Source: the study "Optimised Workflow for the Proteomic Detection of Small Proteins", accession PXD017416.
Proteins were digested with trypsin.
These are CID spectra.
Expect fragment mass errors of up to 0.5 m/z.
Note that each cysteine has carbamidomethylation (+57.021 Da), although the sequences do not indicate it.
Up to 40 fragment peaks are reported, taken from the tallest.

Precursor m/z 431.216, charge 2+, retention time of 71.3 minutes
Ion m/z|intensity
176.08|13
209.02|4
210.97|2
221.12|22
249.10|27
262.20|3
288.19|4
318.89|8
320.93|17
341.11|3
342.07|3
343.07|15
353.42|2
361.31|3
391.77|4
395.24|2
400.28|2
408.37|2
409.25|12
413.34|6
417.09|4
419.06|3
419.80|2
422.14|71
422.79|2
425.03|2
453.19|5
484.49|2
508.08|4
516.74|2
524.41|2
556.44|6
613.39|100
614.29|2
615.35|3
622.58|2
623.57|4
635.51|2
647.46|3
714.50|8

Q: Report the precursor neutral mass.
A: By the relation M = (m/z − 1.00728) × 2, M is 860.417 Da.

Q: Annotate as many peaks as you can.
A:
262.20 → y2
409.25 → y3
556.44 → y4
613.39 → y5
714.50 → y6
249.10 → b2
453.19 → b4
288.19 → b3-H2O
221.12 → a2
422.14 → precursor-H2O²⁺
614.29 → y5 isotope

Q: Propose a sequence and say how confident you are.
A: FTGFFSR [secure]

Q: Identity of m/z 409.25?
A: m/z 409.25 is labelled y3, which refers to the last 3 residues (FSR), charge 1+.

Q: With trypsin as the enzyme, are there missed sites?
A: Count: 0.

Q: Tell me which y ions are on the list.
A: y2, y3, y4, y5 and y6.